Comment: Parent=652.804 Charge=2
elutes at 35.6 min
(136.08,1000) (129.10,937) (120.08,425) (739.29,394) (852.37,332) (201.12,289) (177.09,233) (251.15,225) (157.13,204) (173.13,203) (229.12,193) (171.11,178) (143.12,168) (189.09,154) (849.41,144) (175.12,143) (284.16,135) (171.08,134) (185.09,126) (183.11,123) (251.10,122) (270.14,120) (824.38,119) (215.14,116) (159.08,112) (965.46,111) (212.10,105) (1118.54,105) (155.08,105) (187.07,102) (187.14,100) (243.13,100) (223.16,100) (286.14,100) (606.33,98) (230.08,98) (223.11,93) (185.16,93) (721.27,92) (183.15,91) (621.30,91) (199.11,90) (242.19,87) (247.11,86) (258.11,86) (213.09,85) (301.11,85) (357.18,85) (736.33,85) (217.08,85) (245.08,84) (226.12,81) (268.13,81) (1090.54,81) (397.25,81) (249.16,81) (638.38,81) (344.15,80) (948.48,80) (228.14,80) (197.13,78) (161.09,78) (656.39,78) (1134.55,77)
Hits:
1. HLEEDDILYSA (high, 99%)
Modifications: none; Explained intensity: 29%; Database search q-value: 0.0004; Observed mass: 1303.593 Da; Cleavage: one end was not made by the enzyme
Peak annotations:
136.08 → immonium Y
159.08 → y2-H2O+
177.09 → y2+
223.16 → a2+
251.15 → b2+
344.15 → int(DDI)
721.27 → b6-H2O+
739.29 → b6+
824.38 → a7+
852.37 → b7+
965.46 → b8+

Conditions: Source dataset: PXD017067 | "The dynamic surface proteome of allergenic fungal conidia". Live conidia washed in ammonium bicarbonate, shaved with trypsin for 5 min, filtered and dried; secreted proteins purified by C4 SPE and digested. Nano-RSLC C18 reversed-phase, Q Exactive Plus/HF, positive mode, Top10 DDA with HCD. The sample: organism: Alternaria alternata; material: resting conidia. The proteins were cleaved with trypsin.